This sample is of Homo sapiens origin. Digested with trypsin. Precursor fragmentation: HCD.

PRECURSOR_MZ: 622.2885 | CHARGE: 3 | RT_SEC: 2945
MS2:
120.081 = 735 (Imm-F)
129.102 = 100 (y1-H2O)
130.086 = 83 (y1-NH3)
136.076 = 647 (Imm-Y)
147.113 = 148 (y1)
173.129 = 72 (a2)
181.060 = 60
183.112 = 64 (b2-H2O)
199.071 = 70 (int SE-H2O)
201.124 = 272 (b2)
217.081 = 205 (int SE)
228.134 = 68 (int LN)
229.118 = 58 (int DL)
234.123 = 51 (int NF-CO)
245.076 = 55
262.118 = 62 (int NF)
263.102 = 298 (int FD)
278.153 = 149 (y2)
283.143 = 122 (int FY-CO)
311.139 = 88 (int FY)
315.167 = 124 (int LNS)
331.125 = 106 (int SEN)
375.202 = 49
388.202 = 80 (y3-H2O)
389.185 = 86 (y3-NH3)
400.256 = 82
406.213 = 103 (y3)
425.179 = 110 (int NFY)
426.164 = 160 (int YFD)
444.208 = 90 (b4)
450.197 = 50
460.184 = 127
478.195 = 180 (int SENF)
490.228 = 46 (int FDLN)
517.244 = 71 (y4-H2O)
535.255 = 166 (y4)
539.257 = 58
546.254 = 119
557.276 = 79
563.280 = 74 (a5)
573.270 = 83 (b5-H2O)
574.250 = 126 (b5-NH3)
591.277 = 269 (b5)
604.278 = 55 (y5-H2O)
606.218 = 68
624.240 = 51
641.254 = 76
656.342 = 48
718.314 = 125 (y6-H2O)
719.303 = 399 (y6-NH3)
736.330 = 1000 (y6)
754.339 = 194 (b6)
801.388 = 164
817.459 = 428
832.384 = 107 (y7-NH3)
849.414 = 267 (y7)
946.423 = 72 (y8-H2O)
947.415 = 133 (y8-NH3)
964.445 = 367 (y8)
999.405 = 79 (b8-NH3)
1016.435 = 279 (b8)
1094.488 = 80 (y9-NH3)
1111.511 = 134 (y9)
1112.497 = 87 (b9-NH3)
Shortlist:
1. ISENFYFDLNSEQMK, 0.99
Modifications: none | Share of listed intensity explained: 85% | Protein match: Dedicator of cytokinesis protein 7 (DOCK7, Q96N67) | Residues: 296-310 | Organism: Homo sapiens | Neutral mass: 1863.844 Da